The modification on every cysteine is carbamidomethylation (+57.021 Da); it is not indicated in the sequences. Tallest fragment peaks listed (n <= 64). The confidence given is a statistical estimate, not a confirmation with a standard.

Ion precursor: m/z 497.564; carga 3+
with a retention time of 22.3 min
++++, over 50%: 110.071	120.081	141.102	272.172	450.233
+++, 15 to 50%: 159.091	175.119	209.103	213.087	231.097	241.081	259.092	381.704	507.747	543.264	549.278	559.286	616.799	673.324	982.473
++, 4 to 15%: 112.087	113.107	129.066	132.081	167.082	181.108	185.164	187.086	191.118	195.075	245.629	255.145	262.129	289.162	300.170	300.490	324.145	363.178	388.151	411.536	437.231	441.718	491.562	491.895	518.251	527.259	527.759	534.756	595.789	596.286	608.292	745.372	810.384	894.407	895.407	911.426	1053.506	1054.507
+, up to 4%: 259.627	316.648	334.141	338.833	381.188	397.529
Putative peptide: EEFADHGRPYGGR
ID confidence: 0.99
Close rivals: -
Elemental formula: C64H91N21O21
Monoisotopic mass: 1489.6698 Da
Bond coverage: 8 of 12
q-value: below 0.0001
Annotated peaks: 110.071 is imm H | 112.087 is imm R-NH3 | 120.081 is imm F | 175.119 is y1 | 231.097 is a2 | 241.081 is b2-H2O | 259.092 is b2 | 289.162 is y3 | 334.141 is int. FAD | 381.704 is y7++ | 388.151 is b3-H2O | 411.536 is y11+++ | 441.718 is y8-NH3++ | 450.233 is y8++ | 491.562 is precursor-H2O+++ | 491.895 is precursor-H2O+++ M+1 | 507.747 is y9++ | 534.756 is y10-NH3++ | 543.264 is y10++ | 549.278 is y5 | 608.292 is y11-NH3++ | 616.799 is y11++ | 745.372 is y7-NH3
Probably mixed in: LWHAATHNGTEPR, charge 3, m/z 497.25; its peaks: 272.172 is y2 | 300.170 is b2 | 437.231 is b3 | 559.286 is y5 | 673.324 is y6 | 810.384 is y7 | 911.426 is y8 | 982.473 is y9 | 1053.506 is y10

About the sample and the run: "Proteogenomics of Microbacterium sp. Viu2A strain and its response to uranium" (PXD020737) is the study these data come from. Organism: Microbacterium sp. The protein sample was treated with trypsin for digestion. Instrument of acquisition: Q Exactive HF.